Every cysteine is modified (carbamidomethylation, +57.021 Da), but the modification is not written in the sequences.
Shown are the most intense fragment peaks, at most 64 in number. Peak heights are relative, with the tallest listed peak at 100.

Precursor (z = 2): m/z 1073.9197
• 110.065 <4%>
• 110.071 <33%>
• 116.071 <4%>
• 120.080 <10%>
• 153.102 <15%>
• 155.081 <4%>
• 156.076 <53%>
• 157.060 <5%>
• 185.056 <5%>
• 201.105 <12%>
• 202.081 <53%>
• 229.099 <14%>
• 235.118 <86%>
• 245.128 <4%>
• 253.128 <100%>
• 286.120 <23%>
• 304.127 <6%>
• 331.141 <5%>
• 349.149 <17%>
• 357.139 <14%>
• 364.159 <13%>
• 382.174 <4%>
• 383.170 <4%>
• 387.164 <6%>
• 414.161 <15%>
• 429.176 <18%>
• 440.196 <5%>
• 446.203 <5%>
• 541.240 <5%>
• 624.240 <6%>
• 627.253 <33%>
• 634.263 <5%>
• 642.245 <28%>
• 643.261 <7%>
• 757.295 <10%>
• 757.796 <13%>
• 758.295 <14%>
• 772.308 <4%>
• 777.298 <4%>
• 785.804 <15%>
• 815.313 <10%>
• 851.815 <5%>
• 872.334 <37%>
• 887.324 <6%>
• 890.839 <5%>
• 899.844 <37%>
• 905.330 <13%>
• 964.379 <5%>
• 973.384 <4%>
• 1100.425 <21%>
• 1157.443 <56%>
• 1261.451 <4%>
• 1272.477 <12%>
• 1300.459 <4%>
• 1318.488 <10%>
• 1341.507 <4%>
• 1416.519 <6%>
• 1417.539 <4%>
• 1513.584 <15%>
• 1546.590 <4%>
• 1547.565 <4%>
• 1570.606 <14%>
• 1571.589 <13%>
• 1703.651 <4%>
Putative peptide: SNFPMGPGSDGPMGGMGGMEPH [confident, 99%]
Modified residues: none
Chemical formula: C88H131N25O30S4
Calculated mass: 2145.8377 Da
Precursor error: -6.0 ppm
Backbone bonds with an ion: 16 of 21
Taxon: Homo sapiens
Neutral mass: 2145.825 Da
Fragment annotation:
• 110.065 <4%> ?
• 110.071 <33%> imm. H
• 116.071 <4%> ?
• 120.080 <10%> imm. F
• 153.102 <15%> ?
• 155.081 <4%> GP internal
• 156.076 <53%> y1
• 157.060 <5%> ?
• 185.056 <5%> b2-NH3
• 201.105 <12%> PM-CO internal
• 202.081 <53%> b2
• 229.099 <14%> PM internal
• 235.118 <86%> y2-H2O
• 245.128 <4%> FP internal
• 253.128 <100%> y2
• 286.120 <23%> PMG internal
• 304.127 <6%> ?
• 331.141 <5%> b3-H2O
• 349.149 <17%> b3
• 357.139 <14%> PGSD internal
• 364.159 <13%> y3-H2O
• 382.174 <4%> y3
• 383.170 <4%> PMGP internal
• 387.164 <6%> ?
• 414.161 <15%> PGSDG internal
• 429.176 <18%> b4-NH3
• 440.196 <5%> PMGPG internal
• 446.203 <5%> b4
• 541.240 <5%> ?
• 624.240 <6%> ?
• 627.253 <33%> y6
• 634.263 <5%> b6
• 642.245 <28%> ?
• 643.261 <7%> ?
• 757.295 <10%> y16++
• 757.796 <13%> y16++ isotope
• 758.295 <14%> y7
• 772.308 <4%> ?
• 777.298 <4%> ?
• 785.804 <15%> y17++
• 815.313 <10%> y8
• 851.815 <5%> ?
• 872.334 <37%> y9
• 887.324 <6%> ?
• 890.839 <5%> y19-H2O++
• 899.844 <37%> y19++
• 905.330 <13%> ?
• 964.379 <5%> y20-H2O++
• 973.384 <4%> y20++
• 1100.425 <21%> y11
• 1157.443 <56%> y12
• 1261.451 <4%> ?
• 1272.477 <12%> y13
• 1300.459 <4%> ?
• 1318.488 <10%> ?
• 1341.507 <4%> y14-H2O
• 1416.519 <6%> y15
• 1417.539 <4%> ?
• 1513.584 <15%> y16
• 1546.590 <4%> ?
• 1547.565 <4%> ?
• 1570.606 <14%> y17
• 1571.589 <13%> ?
• 1703.651 <4%> ?

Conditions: The biological material was derived from Homo sapiens. Ion dissociation was performed by HCD.